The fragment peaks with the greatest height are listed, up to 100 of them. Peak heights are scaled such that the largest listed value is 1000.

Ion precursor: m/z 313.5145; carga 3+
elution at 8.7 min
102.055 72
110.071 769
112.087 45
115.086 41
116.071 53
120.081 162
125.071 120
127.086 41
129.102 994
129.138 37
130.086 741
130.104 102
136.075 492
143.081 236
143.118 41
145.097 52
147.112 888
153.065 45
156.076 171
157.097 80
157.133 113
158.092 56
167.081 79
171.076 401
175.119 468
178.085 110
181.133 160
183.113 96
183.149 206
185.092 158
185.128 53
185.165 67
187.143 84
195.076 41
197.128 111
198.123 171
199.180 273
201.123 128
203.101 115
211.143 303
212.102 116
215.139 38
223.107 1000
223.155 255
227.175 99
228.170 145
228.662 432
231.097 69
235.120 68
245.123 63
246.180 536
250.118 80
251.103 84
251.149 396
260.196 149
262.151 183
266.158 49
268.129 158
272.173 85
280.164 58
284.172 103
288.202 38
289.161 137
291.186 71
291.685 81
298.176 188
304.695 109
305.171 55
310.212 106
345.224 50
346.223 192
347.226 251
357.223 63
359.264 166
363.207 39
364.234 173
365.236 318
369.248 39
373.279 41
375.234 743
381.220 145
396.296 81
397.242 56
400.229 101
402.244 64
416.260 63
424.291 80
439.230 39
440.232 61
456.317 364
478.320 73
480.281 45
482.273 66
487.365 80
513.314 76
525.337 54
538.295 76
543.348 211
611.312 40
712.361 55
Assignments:
- y1 +K, 147.11
- y2 +H, 284.17
- y3 +P, 381.22
- y4 +T, 482.27
- y5 +E, 611.31
- y6 +T, 712.36
- b2 +LL, 227.18
- y1-H2O, 129.10
- y1-NH3, 130.09
- y2-H2O, 266.16
- b3-H2O, 310.21
- a2, 199.18
- immonium E, 102.06
- immonium H, 110.07
- y1-H2O isotope, 130.10
Match: LLTETPHK
P(correct): 0.99
Mods: none | Precursor error: -1.7 ppm | Bond coverage: 6 of 7 | Observed mass: 937.522 Da | Order not shown by the fragments: none

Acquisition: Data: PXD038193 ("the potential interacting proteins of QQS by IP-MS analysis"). The sample originates from Arabidopsis thaliana. Sample conditions: material: anthers; time: flower stage 12-15; genotype: wild type; extract: anti-FLAG immunoprecipitation. Peptides were produced with trypsin as the protease. Fragmentation by HCD; spectra measured on LTQ.